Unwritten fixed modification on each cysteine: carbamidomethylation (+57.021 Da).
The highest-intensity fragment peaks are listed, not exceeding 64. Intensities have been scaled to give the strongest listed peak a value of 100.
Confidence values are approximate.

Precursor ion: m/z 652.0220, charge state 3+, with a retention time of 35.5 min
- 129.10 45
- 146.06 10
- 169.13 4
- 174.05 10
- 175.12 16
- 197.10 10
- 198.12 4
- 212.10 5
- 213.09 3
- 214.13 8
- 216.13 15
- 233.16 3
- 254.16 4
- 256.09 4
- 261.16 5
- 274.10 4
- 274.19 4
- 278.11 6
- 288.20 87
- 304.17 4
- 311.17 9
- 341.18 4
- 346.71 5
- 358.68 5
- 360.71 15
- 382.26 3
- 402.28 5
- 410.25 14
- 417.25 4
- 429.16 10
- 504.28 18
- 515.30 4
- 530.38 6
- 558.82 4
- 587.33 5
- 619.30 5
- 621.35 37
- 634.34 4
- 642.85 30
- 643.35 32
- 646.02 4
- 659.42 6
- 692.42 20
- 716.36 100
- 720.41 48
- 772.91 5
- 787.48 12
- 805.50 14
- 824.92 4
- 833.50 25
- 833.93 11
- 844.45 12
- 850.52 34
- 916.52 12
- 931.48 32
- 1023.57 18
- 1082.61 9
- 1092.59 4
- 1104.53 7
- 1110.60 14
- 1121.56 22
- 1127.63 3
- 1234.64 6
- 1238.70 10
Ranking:
* GRPVPNVLW[Trp->Kynurenin]SKPDTDLR, 90%
Modifications: oxidation to kynurenine on W9; Theoretical neutral mass: 1953.0432 Da; Share of listed intensity explained: 72%; Backbone bonds with an ion: 13 of 16; Taxon: Homo sapiens; Order taken from the database: G1-R2, P3-V4, T14-D15
Marked peaks: y6+ 716.36; y2+ 288.20; b7+ 720.41; b6+ 621.35; y8+ 931.48; b8+ 833.50; y9+ 1121.56; a7+ 692.42; y4+ 504.28; b9+ 1023.57; y1+ 175.12; b7++ 360.71; internal SK 216.13; b10+ 1110.60; a8+ 805.50; b4+ 410.25; y7+ 844.45; b15++ 833.93; b11+ 1238.70; internal PDTD 429.16; b2-NH3+ 197.10; a10+ 1082.61; b6++ 311.17; b2+ 214.13; y9-NH3+ 1104.53; internal W[Trp->Kynurenin]S 278.11; y10+ 1234.64; y5+ 619.30; y6++ 358.68; internal PN 212.10; y13++ 772.91; internal KPD 341.18; b8++ 417.25; b10-H2O+ 1092.59; p-H2O+++ 646.02; b15-H2O++ 824.92; b5++ 254.16; internal SK-H2O 198.12; internal LW[Trp->Kynurenin] 304.17; a4+ 382.26; internal PD 213.09

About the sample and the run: The biological material was derived from Homo sapiens. Sample details: material: right atrium biopsy; clinical group: mitral valve regurgitation; fraction: 3. The proteins had been digested by trypsin. Acquisition: HCD on Q Exactive.